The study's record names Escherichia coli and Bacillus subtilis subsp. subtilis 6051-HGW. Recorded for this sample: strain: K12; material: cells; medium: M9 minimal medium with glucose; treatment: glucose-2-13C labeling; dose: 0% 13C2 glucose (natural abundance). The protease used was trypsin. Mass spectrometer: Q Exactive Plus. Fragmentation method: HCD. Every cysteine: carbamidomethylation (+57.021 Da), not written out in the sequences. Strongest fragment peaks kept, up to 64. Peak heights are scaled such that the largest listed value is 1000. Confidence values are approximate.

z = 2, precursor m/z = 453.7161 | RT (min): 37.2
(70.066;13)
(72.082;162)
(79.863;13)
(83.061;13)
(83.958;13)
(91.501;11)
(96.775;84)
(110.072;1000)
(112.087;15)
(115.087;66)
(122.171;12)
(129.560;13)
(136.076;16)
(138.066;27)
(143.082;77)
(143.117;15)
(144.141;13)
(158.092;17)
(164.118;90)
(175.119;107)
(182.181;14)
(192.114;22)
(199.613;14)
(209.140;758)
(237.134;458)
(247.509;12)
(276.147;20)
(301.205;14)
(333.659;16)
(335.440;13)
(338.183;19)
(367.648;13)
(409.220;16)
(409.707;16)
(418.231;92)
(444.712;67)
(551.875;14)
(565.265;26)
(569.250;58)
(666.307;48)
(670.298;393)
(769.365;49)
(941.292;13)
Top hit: HVTCAYR 0.99
Modifications: only the fixed ones; Elemental formula: C38H59N13O11S; Intensity explained: 80%; Backbone bonds with an ion: 6 of 6; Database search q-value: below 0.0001; Protein match: Glutamate synthase [NADPH] small chain (gltD, P09832); Location: 313-319
Annotated peaks:
(70.066;13) (?)
(72.082;162) (immonium V)
(79.863;13) (?)
(83.061;13) (?)
(83.958;13) (?)
(91.501;11) (?)
(96.775;84) (?)
(110.072;1000) (immonium H)
(112.087;15) (immonium R-NH3)
(115.087;66) (?)
(122.171;12) (?)
(129.560;13) (?)
(136.076;16) (immonium Y)
(138.066;27) (?)
(143.082;77) (?)
(143.117;15) (?)
(144.141;13) (?)
(158.092;17) (y1-NH3+)
(164.118;90) (?)
(175.119;107) (y1+)
(182.181;14) (?)
(192.114;22) (?)
(199.613;14) (?)
(209.140;758) (a2+)
(237.134;458) (b2+)
(247.509;12) (?)
(276.147;20) (?)
(301.205;14) (?)
(333.659;16) (?)
(335.440;13) (?)
(338.183;19) (b3+)
(367.648;13) (?)
(409.220;16) (y3+)
(409.707;16) (?)
(418.231;92) (?)
(444.712;67) (precursor-H2O++)
(551.875;14) (?)
(565.265;26) (?)
(569.250;58) (b5+)
(666.307;48) (?)
(670.298;393) (y5+)
(769.365;49) (y6+)
(941.292;13) (?)